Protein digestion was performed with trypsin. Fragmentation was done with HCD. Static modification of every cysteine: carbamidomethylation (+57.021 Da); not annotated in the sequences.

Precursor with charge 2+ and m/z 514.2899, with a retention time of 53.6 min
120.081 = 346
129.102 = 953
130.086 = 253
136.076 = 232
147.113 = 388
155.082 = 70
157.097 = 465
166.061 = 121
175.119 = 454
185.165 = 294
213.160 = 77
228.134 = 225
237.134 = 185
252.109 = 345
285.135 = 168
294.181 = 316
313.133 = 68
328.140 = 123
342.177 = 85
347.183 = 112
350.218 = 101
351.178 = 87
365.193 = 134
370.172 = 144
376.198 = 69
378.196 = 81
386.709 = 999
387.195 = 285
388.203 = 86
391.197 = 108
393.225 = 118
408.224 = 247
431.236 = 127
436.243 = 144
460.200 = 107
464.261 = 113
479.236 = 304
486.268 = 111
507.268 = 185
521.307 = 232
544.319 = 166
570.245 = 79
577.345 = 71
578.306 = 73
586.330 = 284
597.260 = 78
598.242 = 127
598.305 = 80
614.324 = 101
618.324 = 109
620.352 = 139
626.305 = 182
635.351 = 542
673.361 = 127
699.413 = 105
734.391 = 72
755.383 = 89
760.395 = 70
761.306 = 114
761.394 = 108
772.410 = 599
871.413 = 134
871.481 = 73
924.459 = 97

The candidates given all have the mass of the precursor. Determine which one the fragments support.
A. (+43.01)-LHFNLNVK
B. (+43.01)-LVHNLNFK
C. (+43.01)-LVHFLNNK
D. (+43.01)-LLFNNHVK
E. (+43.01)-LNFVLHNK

Candidate B.

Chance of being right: 0.99
Peaks accounted for: y1 at 147.113; y2 at 294.181; y3 at 408.224; y4 at 521.307; y5 at 635.351; y6 at 772.410; y6 2+ at 386.709; y7 at 871.481; y7 2+ at 436.243; b1 at 157.097; b3 at 393.225; b4 at 507.268; b5 at 620.352; b6 at 734.391; y1-NH3 at 130.086; y3-NH3 at 391.197; y5-NH3 at 618.324; y6-NH3 at 755.383; y6-NH3 2+ at 378.196; a1 at 129.102; int NL at 228.134; int VH at 237.134; int HN at 252.109; int NLN at 342.177; int VHN at 351.178; int HNL at 365.193; int VHNL at 464.261; int HNLN at 479.236; F immonium at 120.081